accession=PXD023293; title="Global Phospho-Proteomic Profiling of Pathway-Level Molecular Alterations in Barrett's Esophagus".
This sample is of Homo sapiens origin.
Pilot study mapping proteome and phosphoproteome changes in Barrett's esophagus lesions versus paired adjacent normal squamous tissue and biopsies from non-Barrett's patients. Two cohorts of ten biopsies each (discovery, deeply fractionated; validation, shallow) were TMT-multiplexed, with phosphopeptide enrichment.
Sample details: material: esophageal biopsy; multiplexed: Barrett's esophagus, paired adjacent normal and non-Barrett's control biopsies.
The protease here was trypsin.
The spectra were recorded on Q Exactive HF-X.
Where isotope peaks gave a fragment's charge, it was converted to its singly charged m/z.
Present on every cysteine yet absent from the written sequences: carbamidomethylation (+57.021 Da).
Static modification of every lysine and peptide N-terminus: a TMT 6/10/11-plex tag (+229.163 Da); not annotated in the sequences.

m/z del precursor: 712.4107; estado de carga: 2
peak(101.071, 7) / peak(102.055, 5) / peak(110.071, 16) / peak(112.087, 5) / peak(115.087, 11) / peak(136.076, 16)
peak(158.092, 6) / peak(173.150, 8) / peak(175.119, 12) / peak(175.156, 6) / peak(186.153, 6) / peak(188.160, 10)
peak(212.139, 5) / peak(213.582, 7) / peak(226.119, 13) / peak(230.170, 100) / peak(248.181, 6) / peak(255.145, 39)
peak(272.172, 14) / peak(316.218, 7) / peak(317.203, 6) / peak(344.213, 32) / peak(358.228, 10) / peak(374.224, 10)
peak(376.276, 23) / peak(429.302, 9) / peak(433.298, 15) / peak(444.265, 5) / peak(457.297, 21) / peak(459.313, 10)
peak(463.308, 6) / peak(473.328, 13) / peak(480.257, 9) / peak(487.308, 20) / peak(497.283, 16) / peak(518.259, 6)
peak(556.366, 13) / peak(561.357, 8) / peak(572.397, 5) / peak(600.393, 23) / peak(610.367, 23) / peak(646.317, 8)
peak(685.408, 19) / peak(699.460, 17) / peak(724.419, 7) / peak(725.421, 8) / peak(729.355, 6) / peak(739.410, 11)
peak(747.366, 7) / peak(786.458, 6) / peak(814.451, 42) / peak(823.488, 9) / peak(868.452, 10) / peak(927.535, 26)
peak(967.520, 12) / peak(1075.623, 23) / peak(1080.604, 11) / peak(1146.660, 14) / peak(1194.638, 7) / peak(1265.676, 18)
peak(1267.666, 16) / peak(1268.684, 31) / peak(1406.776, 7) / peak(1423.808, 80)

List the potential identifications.
NLVEELPQPR (99%)

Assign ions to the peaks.
y1 at 175.12, y2 at 272.17, y4 at 497.28, y5 at 610.37, y6 at 739.41, y7 at 868.45, y8 at 967.52, y9 at 1080.60, b1 at 344.21, b2 at 457.30, b3 at 556.37, b4 at 685.41, b5 at 814.45, b6 at 927.54, y1-NH3 at 158.09, y2-NH3 at 255.15, y4-NH3 at 480.26, a1 at 316.22, a2 at 429.30, a5 at 786.46, precursor at 1423.81, Q immonium at 101.07, E immonium at 102.06, R-NH3 immonium at 112.09, intact tag at 230.17

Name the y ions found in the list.
y1, y2, y4, y5, y6, y7, y8 and y9.